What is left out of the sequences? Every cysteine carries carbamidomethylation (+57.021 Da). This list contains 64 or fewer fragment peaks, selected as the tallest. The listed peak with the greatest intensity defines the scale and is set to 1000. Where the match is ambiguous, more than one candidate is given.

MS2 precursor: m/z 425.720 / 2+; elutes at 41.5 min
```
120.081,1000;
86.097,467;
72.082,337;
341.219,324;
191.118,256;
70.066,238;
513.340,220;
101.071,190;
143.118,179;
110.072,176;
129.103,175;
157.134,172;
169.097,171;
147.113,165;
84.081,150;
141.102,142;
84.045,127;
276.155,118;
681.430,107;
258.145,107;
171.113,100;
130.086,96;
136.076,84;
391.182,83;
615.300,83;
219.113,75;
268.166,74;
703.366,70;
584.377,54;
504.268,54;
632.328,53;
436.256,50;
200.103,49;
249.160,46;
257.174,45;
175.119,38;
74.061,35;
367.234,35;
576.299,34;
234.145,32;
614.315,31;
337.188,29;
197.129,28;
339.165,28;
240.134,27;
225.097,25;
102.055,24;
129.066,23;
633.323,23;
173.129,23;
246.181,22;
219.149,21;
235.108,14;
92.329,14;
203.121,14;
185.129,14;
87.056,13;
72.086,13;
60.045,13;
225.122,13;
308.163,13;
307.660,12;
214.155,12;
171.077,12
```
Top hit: FAQIDEK [firm]
Modifications: none
Calculated mass: 849.4232 Da
Backbone bonds with an ion: 6 of 6
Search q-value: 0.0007
Source protein: Inner centromere protein (Incenp, Q9WU62)
Residues: 578-584
Species: Mus musculus
Interpreted peaks: 84.045 -> Imm-E-H2O, 84.081 -> Imm-K-NH3, 86.097 -> Imm-L/I, 101.071 -> Imm-Q, 102.055 -> Imm-E, 120.081 -> Imm-F, 129.103 -> y1-H2O, 130.086 -> y1-NH3, 147.113 -> y1, 191.118 -> a2, 200.103 -> int. AQ, 219.113 -> b2, 258.145 -> y2-H2O, 276.155 -> y2, 307.660 -> y5-H2O^2+, 391.182 -> y3, 504.268 -> y4, 614.315 -> y5-H2O, 615.300 -> y5-NH3, 632.328 -> y5, 703.366 -> y6
Probable co-eluting peptide: VAPAPAVVK, 2+, precursor 426.27. Ions: 171.113 -> b2, 246.181 -> y2, 268.166 -> b3, 436.256 -> b5, 513.340 -> y5, 584.377 -> y6, 681.430 -> y7

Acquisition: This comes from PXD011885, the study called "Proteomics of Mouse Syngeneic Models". The sample was sourced from Mus musculus. Recorded for this sample: strain: LLCsr; tumor type: lung cancer; extract: membrane-enriched fraction. Enzymatic digestion was performed using trypsin. Recorded with HCD fragmentation (instrument: Q Exactive).